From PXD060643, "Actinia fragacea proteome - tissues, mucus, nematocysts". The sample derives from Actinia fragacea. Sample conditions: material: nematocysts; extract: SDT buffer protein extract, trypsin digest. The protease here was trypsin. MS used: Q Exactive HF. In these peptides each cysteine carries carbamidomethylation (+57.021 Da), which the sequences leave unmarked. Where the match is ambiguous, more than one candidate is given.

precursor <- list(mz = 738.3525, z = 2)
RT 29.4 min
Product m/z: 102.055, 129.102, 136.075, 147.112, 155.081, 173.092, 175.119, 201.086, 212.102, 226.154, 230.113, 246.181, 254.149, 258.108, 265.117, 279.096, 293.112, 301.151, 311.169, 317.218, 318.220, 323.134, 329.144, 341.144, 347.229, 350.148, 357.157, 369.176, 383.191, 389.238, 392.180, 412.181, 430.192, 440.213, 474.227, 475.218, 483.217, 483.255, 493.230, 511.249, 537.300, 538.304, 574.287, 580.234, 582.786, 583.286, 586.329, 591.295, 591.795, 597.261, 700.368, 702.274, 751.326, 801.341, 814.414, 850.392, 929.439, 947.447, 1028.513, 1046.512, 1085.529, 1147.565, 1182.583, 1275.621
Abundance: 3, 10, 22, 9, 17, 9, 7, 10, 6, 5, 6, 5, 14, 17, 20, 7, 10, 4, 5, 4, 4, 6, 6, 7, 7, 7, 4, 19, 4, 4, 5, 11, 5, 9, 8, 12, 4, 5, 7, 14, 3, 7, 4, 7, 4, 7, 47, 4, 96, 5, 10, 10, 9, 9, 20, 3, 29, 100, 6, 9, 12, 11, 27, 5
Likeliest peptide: AEGATVPVCSEEVK (0.90)
Chemical formula: C61H102N16O24S; Error: -4.7 ppm; Bond coverage: 10 of 13; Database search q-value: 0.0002; Protein: Glycine amidinotransferase (LOC116304210, A0A6P8IS16); Measured neutral mass: 1474.690 Da
Marked peaks:
| m/z | ion |
|---|---|
| 147.112 | y1 |
| 246.181 | y2 |
| 591.295 | y5 |
| 751.326 | y6 |
| 850.392 | y7 |
| 947.447 | y8 |
| 474.227 | y8++ |
| 1046.512 | y9 |
| 1147.565 | y10 |
| 574.287 | y10++ |
| 1275.621 | y12 |
| 201.086 | b2 |
| 258.108 | b3 |
| 329.144 | b4 |
| 430.192 | b5 |
| 129.102 | y1-H2O |
| 929.439 | y8-H2O |
| 1028.513 | y9-H2O |
| 412.181 | b5-H2O |
| 511.249 | b6-H2O |
| 173.092 | a2 |
| 230.113 | a3 |
| 301.151 | a4 |
| 357.157 | int. PVC |
| 702.274 | int. PVCSEE |
| 102.055 | imm E |